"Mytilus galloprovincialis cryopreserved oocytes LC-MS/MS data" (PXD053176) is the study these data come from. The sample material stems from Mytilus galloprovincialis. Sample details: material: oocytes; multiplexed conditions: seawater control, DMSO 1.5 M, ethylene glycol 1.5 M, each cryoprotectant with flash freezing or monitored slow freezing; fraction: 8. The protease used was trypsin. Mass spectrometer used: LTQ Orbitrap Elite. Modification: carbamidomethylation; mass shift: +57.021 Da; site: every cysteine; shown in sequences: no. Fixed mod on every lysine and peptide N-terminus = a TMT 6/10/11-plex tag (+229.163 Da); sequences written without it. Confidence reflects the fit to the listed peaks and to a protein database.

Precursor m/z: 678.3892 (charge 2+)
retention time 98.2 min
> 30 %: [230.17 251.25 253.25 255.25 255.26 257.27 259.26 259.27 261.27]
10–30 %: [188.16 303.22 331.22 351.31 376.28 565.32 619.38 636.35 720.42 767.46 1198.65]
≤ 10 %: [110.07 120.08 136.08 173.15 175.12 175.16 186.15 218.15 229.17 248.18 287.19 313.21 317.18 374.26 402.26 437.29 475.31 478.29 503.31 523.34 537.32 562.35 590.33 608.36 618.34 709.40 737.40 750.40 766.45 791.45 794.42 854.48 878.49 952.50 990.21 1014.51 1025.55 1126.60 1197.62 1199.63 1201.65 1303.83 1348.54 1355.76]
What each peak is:
m/z 376.28: y1
m/z 562.35: y2
m/z 619.38: y3
m/z 720.42: y4
m/z 791.45: y5
m/z 878.49: y6
m/z 1025.55: y7
m/z 331.22: b1
m/z 478.29: b2
m/z 565.32: b3
m/z 636.35: b4
m/z 737.40: b5
m/z 794.42: b6
m/z 618.34: b4-H2O
m/z 303.22: a1
m/z 537.32: a3
m/z 608.36: a4
m/z 709.40: a5
m/z 1355.76: parent
m/z 120.08: immonium F
m/z 230.17: whole tag
First choice: TFSATGWK
Est. probability: 0.99
PTMs: only the fixed ones
Elemental formula: C58[13C]8H100N12[15N]2O16
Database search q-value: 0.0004
Source protein: Kynurenine---oxoglutarate transaminase / cysteine-S-conjugate beta-lyase / glutamine (MGAL_10B066677, A0A8B6CIR3)
Organism: Mytilus galloprovincialis
Measured neutral mass: 1354.764 Da